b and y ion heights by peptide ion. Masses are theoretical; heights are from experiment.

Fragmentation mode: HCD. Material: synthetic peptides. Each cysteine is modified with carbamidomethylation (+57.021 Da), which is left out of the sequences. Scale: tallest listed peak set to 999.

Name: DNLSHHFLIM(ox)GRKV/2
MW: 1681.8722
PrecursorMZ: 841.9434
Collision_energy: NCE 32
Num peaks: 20
230.08 880 b2
246.18 254 y2
343.16 305 b3
430.19 288 b4
558.82 440 y9++
567.25 830 b5
606.34 356 y5
627.35 440 y10++
670.87 474 y11++
704.31 626 b6
719.42 203 y6
783.40 305 b13++
784.43 576 y13++
832.51 339 y7
851.38 491 b7
964.46 525 b8
979.58 965 y8
1077.55 372 b9
1116.63 999 y9
1253.69 288 y10

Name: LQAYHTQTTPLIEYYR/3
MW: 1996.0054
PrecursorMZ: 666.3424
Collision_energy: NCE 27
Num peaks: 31
175.12 40 y1
242.15 280 b2
313.19 50 b3
338.18 30 y2
421.71 50 b7++
472.24 70 b8++
477.26 669 y7++
501.25 170 y3
522.76 40 b9++
527.78 50 y8++
571.29 20 b10++
613.31 40 b5
627.83 10 b11++
630.29 370 y4
714.36 50 b6
743.37 500 y5
761.39 80 y12++
842.42 60 b7
842.92 30 y13++
856.46 190 y6
878.44 290 y14++
911.95 10 b15++
942.47 60 y15++
943.46 110 b8
953.51 999 y7
1044.51 140 b9
1054.56 70 y8
1155.60 50 y9
1254.65 40 b11
1283.66 20 y10
1384.71 30 y11

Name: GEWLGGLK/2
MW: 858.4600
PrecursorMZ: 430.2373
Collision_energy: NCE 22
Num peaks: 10
147.11 30 y1
187.07 360 b2
317.22 20 y3
337.21 250 y6++
373.15 130 b3
374.24 330 y4
401.73 20 y7++
486.23 30 b4
487.32 300 y5
673.40 999 y6

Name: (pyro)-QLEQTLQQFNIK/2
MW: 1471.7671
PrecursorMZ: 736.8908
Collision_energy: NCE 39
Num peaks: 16
147.11 989 y1
225.12 889 b2
260.20 649 y2
354.17 699 b3
374.24 999 y3
482.22 230 b4
496.28 80 y8++
521.31 979 y4
583.27 589 b5
649.37 579 y5
777.43 490 y6
890.51 400 y7
952.47 30 b8
991.56 360 y8
1099.54 30 b9
1119.62 30 y9

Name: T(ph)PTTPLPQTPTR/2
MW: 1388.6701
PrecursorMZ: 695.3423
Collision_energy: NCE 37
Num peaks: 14
175.12 110 y1
279.07 40 b2
350.19 90 y6++
373.22 50 y3
406.73 10 y7++
455.26 20 y8++
474.27 60 y4
505.79 20 y9++
699.38 529 y6
812.46 70 y7
909.52 999 y8
1010.56 240 y9
1111.61 50 y10
1208.66 10 y11

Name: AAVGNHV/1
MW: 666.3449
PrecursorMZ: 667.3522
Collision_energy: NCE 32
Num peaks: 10
143.08 30 b2
242.15 50 b3
255.15 999 y2
299.17 40 b4
369.19 150 y3
413.21 70 b5
426.21 430 y4
525.28 360 y5
550.27 609 b6
596.32 60 y6